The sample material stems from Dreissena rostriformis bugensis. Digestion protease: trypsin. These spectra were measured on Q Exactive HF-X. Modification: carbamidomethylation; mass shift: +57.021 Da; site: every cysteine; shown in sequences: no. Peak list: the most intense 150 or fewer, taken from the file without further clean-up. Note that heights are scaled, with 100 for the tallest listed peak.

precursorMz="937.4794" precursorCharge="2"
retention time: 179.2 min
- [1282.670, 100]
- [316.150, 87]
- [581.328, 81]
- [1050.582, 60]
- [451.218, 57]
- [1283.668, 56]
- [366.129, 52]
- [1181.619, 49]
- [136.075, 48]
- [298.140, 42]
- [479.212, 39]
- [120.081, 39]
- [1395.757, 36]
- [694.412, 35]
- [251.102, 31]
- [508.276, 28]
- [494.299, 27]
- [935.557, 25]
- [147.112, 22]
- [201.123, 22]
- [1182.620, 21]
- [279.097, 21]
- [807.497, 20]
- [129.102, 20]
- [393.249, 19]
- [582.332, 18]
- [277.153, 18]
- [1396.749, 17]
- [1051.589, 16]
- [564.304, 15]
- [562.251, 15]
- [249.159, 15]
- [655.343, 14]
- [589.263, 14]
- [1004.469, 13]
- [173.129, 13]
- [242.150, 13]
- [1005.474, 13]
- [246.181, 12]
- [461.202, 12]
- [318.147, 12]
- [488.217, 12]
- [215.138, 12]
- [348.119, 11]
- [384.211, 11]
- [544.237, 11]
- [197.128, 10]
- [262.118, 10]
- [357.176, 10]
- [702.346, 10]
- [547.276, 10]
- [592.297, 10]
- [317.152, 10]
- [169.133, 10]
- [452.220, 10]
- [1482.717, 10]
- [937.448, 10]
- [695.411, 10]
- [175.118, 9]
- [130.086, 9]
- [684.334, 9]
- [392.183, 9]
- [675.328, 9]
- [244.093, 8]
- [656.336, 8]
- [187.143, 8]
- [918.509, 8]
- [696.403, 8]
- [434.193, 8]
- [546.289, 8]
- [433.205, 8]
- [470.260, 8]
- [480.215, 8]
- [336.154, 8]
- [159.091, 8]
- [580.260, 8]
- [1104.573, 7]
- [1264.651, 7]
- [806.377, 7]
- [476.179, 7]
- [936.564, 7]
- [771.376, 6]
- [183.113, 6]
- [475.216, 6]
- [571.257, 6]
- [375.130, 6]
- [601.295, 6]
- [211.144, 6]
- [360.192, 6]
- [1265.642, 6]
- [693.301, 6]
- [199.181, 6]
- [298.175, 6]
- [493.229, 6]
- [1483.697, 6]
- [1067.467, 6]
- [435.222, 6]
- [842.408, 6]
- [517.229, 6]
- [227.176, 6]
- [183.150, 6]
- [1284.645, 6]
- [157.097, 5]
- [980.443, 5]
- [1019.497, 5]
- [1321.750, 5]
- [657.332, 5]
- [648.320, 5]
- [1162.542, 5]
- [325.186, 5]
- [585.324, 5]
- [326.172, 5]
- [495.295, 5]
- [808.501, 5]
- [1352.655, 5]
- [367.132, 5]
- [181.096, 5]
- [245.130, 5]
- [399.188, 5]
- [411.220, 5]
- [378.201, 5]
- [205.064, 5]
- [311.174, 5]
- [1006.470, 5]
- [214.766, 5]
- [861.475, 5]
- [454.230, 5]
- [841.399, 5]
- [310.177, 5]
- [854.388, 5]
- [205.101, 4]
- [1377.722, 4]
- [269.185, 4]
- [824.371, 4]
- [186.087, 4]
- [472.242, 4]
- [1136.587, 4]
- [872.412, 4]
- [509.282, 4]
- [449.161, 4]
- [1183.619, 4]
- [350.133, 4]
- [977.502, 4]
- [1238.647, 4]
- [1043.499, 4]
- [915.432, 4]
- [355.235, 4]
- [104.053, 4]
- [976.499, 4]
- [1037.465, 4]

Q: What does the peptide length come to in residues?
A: 16 amino acid residues.

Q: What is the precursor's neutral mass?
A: 1872.944 Da; that is (m/z − 1.00728) times 2.

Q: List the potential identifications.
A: LSDYLTM[Oxidation]DQLIATFVK - 99%

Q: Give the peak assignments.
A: y1+ = 147.112 | y2+ = 246.181 | y3+ = 393.249 | y4+ = 494.299 | y10+ = 1181.619 | y11+ = 1282.670 | y12+ = 1395.757 | b2+ = 201.123 | b3+ = 316.150 | b4+ = 479.212 | b5+ = 592.297 | y1-H2O+ = 129.102 | y1-NH3+ = 130.086 | y11-H2O+ = 1264.651 | b2-H2O+ = 183.113 | b3-H2O+ = 298.140 | b4-H2O+ = 461.202 | b6-H2O+ = 675.328 | a2+ = 173.129 | a4+ = 451.218 | a5+ = 564.304 | int SDY-H2O = 348.119 | int QLI = 355.235 | int DQL = 357.176 | int YLT-H2O = 360.192 | int SDY = 366.129 | int YLT = 378.201 | int DYL = 392.183 | int DQLI = 470.260 | int DYLT = 493.229 | immonium M = 104.053 | immonium F = 120.081 | immonium Y = 136.075 | b3+ M+1 = 317.152 | int SDY M+1 = 367.132 | a4+ M+1 = 452.220 | b4+ M+1 = 480.215 | y10+ M+1 = 1182.620 | y10+ M+2 = 1183.619 | y11+ M+1 = 1283.668 | y12+ M+1 = 1396.749

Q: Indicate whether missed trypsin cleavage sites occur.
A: It has none.

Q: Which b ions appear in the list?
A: b2, b3, b4 and b5.

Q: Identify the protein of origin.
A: alpha-L-fucosidase (DPMN_120771, A0A9D4GP93, Dreissena polymorpha), residues 303 to 318.